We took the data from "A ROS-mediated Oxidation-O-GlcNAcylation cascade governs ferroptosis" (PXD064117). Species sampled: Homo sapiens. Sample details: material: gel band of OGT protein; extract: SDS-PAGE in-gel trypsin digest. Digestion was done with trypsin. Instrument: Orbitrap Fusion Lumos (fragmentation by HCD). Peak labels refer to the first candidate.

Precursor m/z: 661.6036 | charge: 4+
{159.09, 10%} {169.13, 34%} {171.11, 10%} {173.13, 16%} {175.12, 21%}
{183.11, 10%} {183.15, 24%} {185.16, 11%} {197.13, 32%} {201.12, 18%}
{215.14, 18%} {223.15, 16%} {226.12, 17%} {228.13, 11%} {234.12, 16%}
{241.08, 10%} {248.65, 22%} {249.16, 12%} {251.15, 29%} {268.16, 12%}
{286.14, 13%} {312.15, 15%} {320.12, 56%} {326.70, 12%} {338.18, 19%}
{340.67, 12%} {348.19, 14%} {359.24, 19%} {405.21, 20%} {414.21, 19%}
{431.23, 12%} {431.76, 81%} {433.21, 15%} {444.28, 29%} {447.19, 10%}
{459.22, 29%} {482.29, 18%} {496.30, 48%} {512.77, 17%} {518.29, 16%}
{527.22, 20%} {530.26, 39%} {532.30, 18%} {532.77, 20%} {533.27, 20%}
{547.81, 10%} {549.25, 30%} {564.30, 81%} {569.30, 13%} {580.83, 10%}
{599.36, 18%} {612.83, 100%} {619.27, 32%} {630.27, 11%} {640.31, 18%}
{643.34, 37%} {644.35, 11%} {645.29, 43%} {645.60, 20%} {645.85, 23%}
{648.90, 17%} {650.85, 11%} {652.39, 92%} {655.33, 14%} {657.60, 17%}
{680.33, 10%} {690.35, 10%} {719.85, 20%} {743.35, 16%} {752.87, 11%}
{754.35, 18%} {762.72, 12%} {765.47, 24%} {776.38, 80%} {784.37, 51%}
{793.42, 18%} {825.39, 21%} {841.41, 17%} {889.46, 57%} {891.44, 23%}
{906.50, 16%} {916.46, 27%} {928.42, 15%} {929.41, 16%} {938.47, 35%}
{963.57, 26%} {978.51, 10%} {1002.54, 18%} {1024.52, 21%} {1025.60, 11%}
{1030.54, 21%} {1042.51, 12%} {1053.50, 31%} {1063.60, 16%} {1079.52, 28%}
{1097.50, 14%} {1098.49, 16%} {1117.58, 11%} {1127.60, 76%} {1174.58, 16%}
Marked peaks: 652.39 [y6], 431.76 [y8 2+], 784.37 [b13 2+], 496.30 [y4], 938.47 [b8], 1053.50 [b9], 251.15 [b2], 963.57 [y9], 765.47 [y7], 645.85 [p-CH4SO 4+ iso1], 891.44 [b15 2+], 248.65 [y4 2+], 825.39 [b7], 175.12 [y1], 645.60 [p-CH4SO 4+], 719.85 [b12 2+], 527.22 [b4], 359.24 [y3], 640.31 [b5], 1002.54 [y18 2+], 482.29 [y9 2+], 754.35 [b6], 223.15 [a2], 655.33 [b11 2+], 268.16 [int. PLG], 326.70 [y6 2+], 690.35 [b6-CH4SO]
Interpretation: HLM[Oxidation]ELNALDKQEELTPLGVHLAR, 99%
Modified residues: oxidation on M3
Explained intensity: 31%
Organism: Homo sapiens
Order taken from the database: H1-L2, M3-E4, K10-Q11, G18-V19, L21-A22